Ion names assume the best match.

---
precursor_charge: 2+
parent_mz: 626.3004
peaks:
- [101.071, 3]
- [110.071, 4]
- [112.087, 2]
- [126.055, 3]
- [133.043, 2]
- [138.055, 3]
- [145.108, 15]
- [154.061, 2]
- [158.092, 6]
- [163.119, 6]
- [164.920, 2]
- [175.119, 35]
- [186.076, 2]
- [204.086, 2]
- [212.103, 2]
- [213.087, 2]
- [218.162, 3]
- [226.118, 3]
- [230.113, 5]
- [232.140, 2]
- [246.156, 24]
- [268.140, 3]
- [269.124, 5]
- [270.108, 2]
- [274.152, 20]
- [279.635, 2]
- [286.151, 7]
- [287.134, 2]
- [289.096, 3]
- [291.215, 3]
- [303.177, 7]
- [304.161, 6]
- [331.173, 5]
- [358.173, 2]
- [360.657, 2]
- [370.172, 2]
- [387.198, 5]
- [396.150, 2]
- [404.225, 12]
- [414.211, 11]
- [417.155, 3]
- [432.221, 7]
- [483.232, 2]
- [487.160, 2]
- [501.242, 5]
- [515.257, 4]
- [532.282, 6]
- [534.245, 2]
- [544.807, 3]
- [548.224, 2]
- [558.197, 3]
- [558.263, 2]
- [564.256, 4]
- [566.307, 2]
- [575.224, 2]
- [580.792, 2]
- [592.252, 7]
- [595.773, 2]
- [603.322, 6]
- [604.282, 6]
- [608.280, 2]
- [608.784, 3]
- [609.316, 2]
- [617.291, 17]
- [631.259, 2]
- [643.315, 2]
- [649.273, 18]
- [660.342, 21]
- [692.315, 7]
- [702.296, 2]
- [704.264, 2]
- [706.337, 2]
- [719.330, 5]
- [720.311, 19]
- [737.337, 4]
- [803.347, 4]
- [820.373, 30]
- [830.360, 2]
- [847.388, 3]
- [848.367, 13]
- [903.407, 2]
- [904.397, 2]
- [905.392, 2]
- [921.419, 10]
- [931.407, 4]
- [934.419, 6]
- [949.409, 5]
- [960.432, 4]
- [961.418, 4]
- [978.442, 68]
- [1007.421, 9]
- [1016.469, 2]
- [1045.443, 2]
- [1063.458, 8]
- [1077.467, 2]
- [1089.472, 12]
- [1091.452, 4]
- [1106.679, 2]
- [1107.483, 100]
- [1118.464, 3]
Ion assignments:
ion	m/z
immonium Q	101.071
immonium R-NH3	112.087
immonium C(cam)	133.043
cleaved tag	145.108
y1-NH3	158.092
y1	175.119
QT-H2O internal	212.103
QT internal	230.113
a1	246.156
b1	274.152
y2-NH3	286.151
C[Carbamidomethyl]GA internal	289.096
y2	303.177
b2	331.173
QTQ internal	358.173
y3-NH3	387.198
y3	404.225
b3-H2O	414.211
C[Carbamidomethyl]GAQ internal	417.155
b3	432.221
y4-NH3	515.257
y4	532.282
a4	564.256
b4	592.252
y5	603.322
precursor-H2O(2+)	617.291
b5-H2O	631.259
y6-NH3	643.315
b5	649.273
y6	660.342
a6	692.315
b6-H2O	702.296
b6	720.311
y7-NH3	803.347
y7	820.373
b7-H2O	830.360
b7	848.367
y8-H2O	903.407
y8-NH3	904.397
y8	921.419
b8-H2O	931.407
b8	949.409
y9-H2O	960.432
y9-NH3	961.418
y9	978.442
b9	1077.467
Proposed sequence: [iTRAQ4plex]-EGTC[Carbamidomethyl]GAQTQR
Estimated confidence: 0.90
Mods: an iTRAQ 4-plex tag on the N-terminus and carbamidomethylation on C4 | Elemental formula: C45[13C]3H82N17[15N]O19S | Monoisotopic mass: 1250.5795 Da | Error: +5.4 ppm | Share of listed intensity explained: 62% | Bond coverage: 9 of 9 | Species: Mus musculus | Observed mass: 1250.586 Da

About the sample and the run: The material is from Mus musculus. Cmtm4 knockout mice made by CRISPR-Cas9 show male infertility. Sperm proteins from pooled knockout and wild-type mice were compared by iTRAQ-labelled quantitative proteomics. The sample: material: sperm; itraq mix: Cmtm4 knockout and wild type. Proteolysis was carried out with trypsin. Instrument: Q Exactive.